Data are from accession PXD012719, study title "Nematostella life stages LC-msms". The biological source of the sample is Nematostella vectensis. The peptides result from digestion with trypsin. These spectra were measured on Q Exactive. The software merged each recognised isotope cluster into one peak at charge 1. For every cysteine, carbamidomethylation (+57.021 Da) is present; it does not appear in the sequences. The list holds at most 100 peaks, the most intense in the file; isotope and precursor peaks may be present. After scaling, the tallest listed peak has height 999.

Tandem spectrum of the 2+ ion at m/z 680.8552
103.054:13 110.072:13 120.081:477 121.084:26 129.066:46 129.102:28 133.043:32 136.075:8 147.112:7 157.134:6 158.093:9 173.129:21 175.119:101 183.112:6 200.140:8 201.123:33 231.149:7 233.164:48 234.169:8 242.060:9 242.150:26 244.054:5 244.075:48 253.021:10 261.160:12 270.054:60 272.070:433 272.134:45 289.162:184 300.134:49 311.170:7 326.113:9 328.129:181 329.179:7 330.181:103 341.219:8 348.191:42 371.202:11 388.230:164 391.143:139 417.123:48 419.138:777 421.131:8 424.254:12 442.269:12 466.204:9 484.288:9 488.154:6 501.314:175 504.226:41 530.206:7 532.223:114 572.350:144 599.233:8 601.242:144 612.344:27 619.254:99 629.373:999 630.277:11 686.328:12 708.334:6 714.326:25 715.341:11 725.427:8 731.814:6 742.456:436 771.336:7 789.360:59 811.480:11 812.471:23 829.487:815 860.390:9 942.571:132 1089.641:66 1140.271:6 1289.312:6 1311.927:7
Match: [Gln->pyro-Glu]-QCFLSLGALVNR, probability 99%
Mods: cyclisation to pyroglutamate on the N-terminus
Theoretical neutral mass: 1359.6969 Da
Matched intensity: 91%
Neutral mass: 1359.696 Da
Identified fragments:
120.081: immonium F
121.084: immonium F isotope
129.066: int(GA)
133.043: immonium C(cam)
158.093: y1-NH3
173.129: int(LS-CO)
175.119: y1
183.112: int(LS-H2O)
201.123: int(LS)
233.164: int(FL-CO)
234.169: int(FL-CO) isotope
242.150: int(LGA)
244.075: a2
261.160: int(FL)
272.070: b2
272.134: y2-NH3
289.162: y2
329.179: int(SLGA)
330.181: int(FLS-H2O)
341.219: int(GALV)
348.191: int(FLS)
371.202: y3-NH3
388.230: y3
391.143: a3
419.138: b3
484.288: y4-NH3
501.314: y4
504.226: a4
532.223: b4
572.350: y5
601.242: b5-H2O
612.344: y6-NH3
619.254: b5
629.373: y6
714.326: b6-H2O
725.427: y7-NH3
742.456: y7
789.360: b7
811.480: y8-H2O
829.487: y8
860.390: b8
942.571: y9
1089.641: y10